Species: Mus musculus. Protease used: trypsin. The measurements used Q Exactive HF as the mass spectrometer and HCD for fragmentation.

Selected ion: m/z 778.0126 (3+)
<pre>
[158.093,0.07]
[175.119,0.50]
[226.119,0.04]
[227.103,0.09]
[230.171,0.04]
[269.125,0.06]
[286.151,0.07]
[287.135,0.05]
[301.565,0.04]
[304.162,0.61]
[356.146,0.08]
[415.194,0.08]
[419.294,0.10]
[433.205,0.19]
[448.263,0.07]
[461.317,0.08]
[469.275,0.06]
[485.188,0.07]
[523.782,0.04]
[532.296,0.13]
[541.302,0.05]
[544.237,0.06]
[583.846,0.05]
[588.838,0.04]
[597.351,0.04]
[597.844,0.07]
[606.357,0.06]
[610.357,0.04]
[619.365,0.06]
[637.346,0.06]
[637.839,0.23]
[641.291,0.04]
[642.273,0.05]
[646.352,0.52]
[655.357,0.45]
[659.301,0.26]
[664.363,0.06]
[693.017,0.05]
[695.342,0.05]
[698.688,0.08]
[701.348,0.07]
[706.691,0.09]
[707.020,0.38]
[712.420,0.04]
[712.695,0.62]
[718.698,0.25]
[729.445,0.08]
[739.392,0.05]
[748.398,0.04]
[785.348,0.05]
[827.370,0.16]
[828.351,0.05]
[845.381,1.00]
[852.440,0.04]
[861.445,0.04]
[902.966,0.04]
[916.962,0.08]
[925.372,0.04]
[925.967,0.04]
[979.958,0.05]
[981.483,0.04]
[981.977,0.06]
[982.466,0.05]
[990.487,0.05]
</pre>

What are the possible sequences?
[+304.2071]-RGHGS[+79.9663]RGS[+79.9663]LDWPEEER
Conf.: 0.99
Runners-up: none

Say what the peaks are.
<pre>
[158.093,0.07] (y1-NH3)
[175.119,0.50] (y1)
[226.119,0.04] (unassigned)
[227.103,0.09] (internal PE)
[230.171,0.04] (unassigned)
[269.125,0.06] (unassigned)
[286.151,0.07] (y2-H2O)
[287.135,0.05] (y2-NH3)
[301.565,0.04] (unassigned)
[304.162,0.61] (y2)
[356.146,0.08] (internal PEE)
[415.194,0.08] (y3-H2O)
[419.294,0.10] (unassigned)
[433.205,0.19] (y3)
[448.263,0.07] (unassigned)
[461.317,0.08] (b1)
[469.275,0.06] (b6-H3PO4^2+)
[485.188,0.07] (internal PEEE)
[523.782,0.04] (unassigned)
[532.296,0.13] (unassigned)
[541.302,0.05] (unassigned)
[544.237,0.06] (y4-H2O)
[583.846,0.05] (unassigned)
[588.838,0.04] (unassigned)
[597.351,0.04] (unassigned)
[597.844,0.07] (unassigned)
[606.357,0.06] (unassigned)
[610.357,0.04] (unassigned)
[619.365,0.06] (unassigned)
[637.346,0.06] (unassigned)
[637.839,0.23] (unassigned)
[641.291,0.04] (y5-H2O)
[642.273,0.05] (y5-NH3)
[646.352,0.52] (unassigned)
[655.357,0.45] (unassigned)
[659.301,0.26] (y5)
[664.363,0.06] (unassigned)
[693.017,0.05] (unassigned)
[695.342,0.05] (b10-H3PO4^2+)
[698.688,0.08] (unassigned)
[701.348,0.07] (unassigned)
[706.691,0.09] (unassigned)
[707.020,0.38] (unassigned)
[712.420,0.04] (b4)
[712.695,0.62] (unassigned)
[718.698,0.25] (unassigned)
[729.445,0.08] (unassigned)
[739.392,0.05] (unassigned)
[748.398,0.04] (unassigned)
[785.348,0.05] (unassigned)
[827.370,0.16] (y6-H2O)
[828.351,0.05] (y6-NH3)
[845.381,1.00] (y6)
[852.440,0.04] (unassigned)
[861.445,0.04] (unassigned)
[902.966,0.04] (unassigned)
[916.962,0.08] (unassigned)
[925.372,0.04] (unassigned)
[925.967,0.04] (unassigned)
[979.958,0.05] (unassigned)
[981.483,0.04] (unassigned)
[981.977,0.06] (unassigned)
[982.466,0.05] (unassigned)
[990.487,0.05] (unassigned)
</pre>

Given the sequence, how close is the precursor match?
Theoretical m/z 778.0113; mass error +1.7 ppm.

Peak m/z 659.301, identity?
The ion y5 gives the peak at m/z 659.301; it corresponds to the last 5 residues (PEEER), charge 1+.